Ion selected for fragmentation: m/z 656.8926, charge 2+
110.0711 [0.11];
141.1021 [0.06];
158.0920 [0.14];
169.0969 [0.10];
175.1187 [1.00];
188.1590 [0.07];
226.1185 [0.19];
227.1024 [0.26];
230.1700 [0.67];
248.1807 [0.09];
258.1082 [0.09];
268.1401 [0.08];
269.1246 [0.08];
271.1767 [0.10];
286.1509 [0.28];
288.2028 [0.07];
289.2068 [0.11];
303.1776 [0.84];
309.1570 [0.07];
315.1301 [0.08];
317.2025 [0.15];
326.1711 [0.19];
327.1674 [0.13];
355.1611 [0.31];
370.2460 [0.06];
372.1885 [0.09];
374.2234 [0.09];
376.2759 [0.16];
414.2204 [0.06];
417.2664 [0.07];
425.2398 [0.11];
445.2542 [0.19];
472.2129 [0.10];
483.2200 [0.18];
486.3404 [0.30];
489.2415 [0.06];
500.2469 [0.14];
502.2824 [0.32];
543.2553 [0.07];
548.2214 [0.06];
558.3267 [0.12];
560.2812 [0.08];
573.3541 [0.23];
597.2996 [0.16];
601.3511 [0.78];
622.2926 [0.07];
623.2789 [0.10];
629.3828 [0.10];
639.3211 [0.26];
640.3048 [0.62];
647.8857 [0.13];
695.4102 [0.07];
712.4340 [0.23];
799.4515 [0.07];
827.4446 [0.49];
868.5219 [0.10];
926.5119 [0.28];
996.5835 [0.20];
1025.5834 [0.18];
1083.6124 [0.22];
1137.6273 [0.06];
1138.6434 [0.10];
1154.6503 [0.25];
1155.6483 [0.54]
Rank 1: [TMT6plex]-SGAGVPEVVLR (99%)
Monoisotopic mass: 1311.7713 Da; Mass error: -0.5 ppm; Explained intensity: 48%; Bond coverage: 9 of 10; Protein match: Nicastrin (Ncstn, P57716); Location: 403-413; Species: Mus musculus; Residues the ladder does not order: P6-E7
Peaks accounted for: [(158.0920, "y1-NH3"), (175.1187, "y1"), (230.1700, "tag ion"), (271.1767, "y2-NH3"), (288.2028, "y2"), (289.2068, "a1"), (317.2025, "b1"), (326.1711, "internal VPE"), (370.2460, "y3-NH3"), (374.2234, "b2"), (417.2664, "a3"), (425.2398, "internal VPEV"), (486.3404, "y4"), (502.2824, "b4"), (573.3541, "a5"), (601.3511, "b5"), (647.8857, "p-H2O^2+"), (695.4102, "y6-NH3"), (712.4340, "y6"), (799.4515, "a7"), (827.4446, "b7"), (868.5219, "y8"), (926.5119, "b8"), (996.5835, "y10"), (1025.5834, "b9")]

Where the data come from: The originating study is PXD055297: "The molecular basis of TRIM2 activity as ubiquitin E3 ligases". The study covers Homo sapiens and Mus musculus. The proteins had been digested by trypsin. These are HCD spectra.